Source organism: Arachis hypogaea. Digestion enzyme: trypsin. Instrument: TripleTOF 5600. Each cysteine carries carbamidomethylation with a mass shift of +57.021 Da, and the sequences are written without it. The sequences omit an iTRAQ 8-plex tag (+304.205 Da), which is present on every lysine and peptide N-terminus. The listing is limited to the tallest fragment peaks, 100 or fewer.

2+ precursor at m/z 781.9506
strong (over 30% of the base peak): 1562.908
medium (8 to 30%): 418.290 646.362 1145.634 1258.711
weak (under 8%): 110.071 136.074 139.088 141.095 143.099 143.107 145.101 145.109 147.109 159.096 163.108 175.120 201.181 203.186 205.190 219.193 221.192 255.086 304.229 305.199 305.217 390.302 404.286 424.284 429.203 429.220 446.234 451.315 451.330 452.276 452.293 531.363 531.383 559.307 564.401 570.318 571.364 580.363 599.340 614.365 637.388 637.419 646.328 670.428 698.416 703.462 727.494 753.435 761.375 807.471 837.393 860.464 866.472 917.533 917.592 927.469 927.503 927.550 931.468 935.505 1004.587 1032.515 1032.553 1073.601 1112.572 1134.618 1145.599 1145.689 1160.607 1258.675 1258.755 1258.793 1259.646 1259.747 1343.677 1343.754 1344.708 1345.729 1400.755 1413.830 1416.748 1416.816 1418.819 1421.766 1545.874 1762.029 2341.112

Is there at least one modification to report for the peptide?
No, none to report.

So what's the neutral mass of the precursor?
Evaluating 2 × (m/z − 1.00728) gives 1561.887 Da.

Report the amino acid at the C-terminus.
That is arginine (R).

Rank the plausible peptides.
LLTAVDSLPSSR
Est. probability: 99%
Alternatives: none

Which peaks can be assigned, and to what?
175.120 → y1
390.302 → a1
418.290 → b1
429.203 → y4-NH3
446.234 → y4
531.383 → b2
646.362 → y6
703.462 → b4
761.375 → y7
860.464 → y8
931.468 → y9
1004.587 → b7
1032.515 → y10
1145.599 → y11
1562.908 → precursor

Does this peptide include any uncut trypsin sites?
Zero missed sites.